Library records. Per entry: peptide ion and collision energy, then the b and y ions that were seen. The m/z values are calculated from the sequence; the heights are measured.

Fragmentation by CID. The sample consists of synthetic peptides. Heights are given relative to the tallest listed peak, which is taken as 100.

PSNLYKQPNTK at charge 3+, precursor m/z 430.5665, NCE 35
147.113 2 y1
185.092 9 b2
230.132 6 y4(2+)
248.160 6 y2
294.161 5 y5(2+)
299.135 8 b3
352.192 3 b6(2+)
358.208 15 y6(2+)
362.203 3 y3
412.219 26 b4
416.222 26 b7(2+)
439.740 5 y7(2+)
459.256 100 y4
496.282 7 y8(2+)
521.769 4 b9(2+)
553.304 52 y9(2+)
572.293 10 b10(2+)
575.282 23 b5
587.315 25 y5
596.820 88 y10(2+)
703.377 30 b6
715.410 11 y6
831.436 2 b7
878.473 3 y7

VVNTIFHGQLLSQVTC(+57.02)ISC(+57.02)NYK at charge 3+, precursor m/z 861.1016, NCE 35
310.176 6 y2
414.235 3 b4
424.219 10 y3
472.702 5 y7(2+)
498.767 2 b9(2+)
523.226 12 y8(2+)
527.319 5 b5
555.309 4 b10(2+)
572.760 6 y9(2+)
584.250 52 y4
611.851 23 b11(2+)
636.789 3 y10(2+)
655.367 5 b12(2+)
671.282 85 y5
674.387 6 b6
680.305 18 y11(2+)
719.396 32 b13(2+)
736.847 11 y12(2+)
768.930 91 b14(2+)
784.366 28 y6
793.389 4 y13(2+)
811.446 13 b7
819.454 35 b15(2+)
868.468 2 b8
899.469 21 b16(2+)
944.396 38 y7
954.459 8 y16(2+)
956.011 29 b17(2+)
996.526 11 b9
999.527 51 b18(2+)
1027.993 12 y17(2+)
1045.444 100 y8
1079.543 11 b19(2+)
1084.535 3 y18(2+)
1109.610 12 b10
1135.059 3 y19(2+)
1136.564 19 b20(2+)
1144.513 21 y9
1192.080 18 y20(2+)
1218.096 55 b21(2+)
1222.694 20 b11
1241.615 3 y21(2+)
1272.571 5 y10
1309.726 8 b12
1359.603 10 y11
1437.785 5 b13
1536.853 9 b14
1637.901 2 b15

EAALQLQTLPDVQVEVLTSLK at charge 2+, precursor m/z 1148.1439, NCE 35
513.267 1 b5
561.361 1 y5
626.351 2 b6
754.409 3 b7
789.472 2 y7
855.457 5 b8
888.540 1 y8
968.541 14 b9
1012.586 1 y18(2+)
1016.599 5 y9
1083.623 2 y20(2+)
1115.667 4 y10
1279.689 1 b12
1327.747 100 y12
1440.831 15 y13
1541.879 15 y14
1669.937 7 y15
1783.021 5 y16

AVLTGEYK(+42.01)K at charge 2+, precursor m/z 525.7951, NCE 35
171.113 18 b2
284.197 21 b3
317.218 3 y2
385.245 33 b4
440.742 100 y7(2+)
442.266 5 b5
480.282 8 y3
490.277 2 y8(2+)
571.309 6 b6
609.324 10 y4
666.346 62 y5
734.372 2 b7
767.393 79 y6
880.477 72 y7
904.477 20 b8

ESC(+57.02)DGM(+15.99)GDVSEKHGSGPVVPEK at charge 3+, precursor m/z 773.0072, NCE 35
276.155 5 y2
373.208 59 y3
377.113 2 b3
472.277 7 y4
492.139 7 b4
503.769 16 y10(2+)
567.817 20 y11(2+)
632.338 9 y12(2+)
656.245 5 b12(2+)
668.398 9 y6
675.854 32 y13(2+)
696.196 5 b6
724.774 11 b13(2+)
725.419 73 y7
753.218 7 b7
753.285 7 b14(2+)
782.902 7 y15(2+)
811.413 59 y16(2+)
812.451 14 y8
868.245 5 b8
869.473 30 y9
884.930 18 y17(2+)
913.441 100 y18(2+)
923.373 7 b18(2+)
967.313 2 b9
970.955 43 y19(2+)
972.907 43 b19(2+)
1006.532 14 y10
1050.970 14 y20(2+)
1054.345 5 b10
1085.954 9 b21(2+)
1183.388 5 b11
1311.483 2 b12

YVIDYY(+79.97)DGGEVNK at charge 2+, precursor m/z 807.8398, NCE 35
261.156 7 y2
263.139 18 b2
302.158 2 y6(2+)
360.224 5 y3
376.223 12 b3
481.187 1 y8(2+)
489.267 12 y4
491.250 9 b4
546.288 22 y5
562.718 23 y9(2+)
603.310 27 y6
620.232 6 y10(2+)
654.313 18 b5
676.774 100 y11(2+)
718.337 40 y7
726.308 17 y12(2+)
897.343 14 b6
961.366 55 y8
1012.370 15 b7
1069.391 7 b8
1124.430 52 y9
1126.413 12 b9
1239.457 90 y10
1255.455 12 b10
1352.541 50 y11
1354.524 15 b11
1451.609 1 y12
1468.567 9 b12

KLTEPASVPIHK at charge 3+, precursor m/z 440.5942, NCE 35
147.113 2 y1
247.658 21 y4(2+)
284.172 3 y2
285.168 8 b5(2+)
297.192 4 y5(2+)
320.687 2 b6(2+)
340.708 11 y6(2+)
364.203 8 b7(2+)
397.256 2 y3
413.737 3 b8(2+)
424.753 16 y8(2+)
472.277 17 b4
494.309 100 y4
539.798 6 y10(2+)
569.329 4 b5
587.335 14 b11(2+)
593.377 6 y5
596.340 25 y11(2+)
640.366 9 b6
680.409 22 y6
727.398 18 b7
751.446 1 y7
826.467 8 b8
848.499 3 y8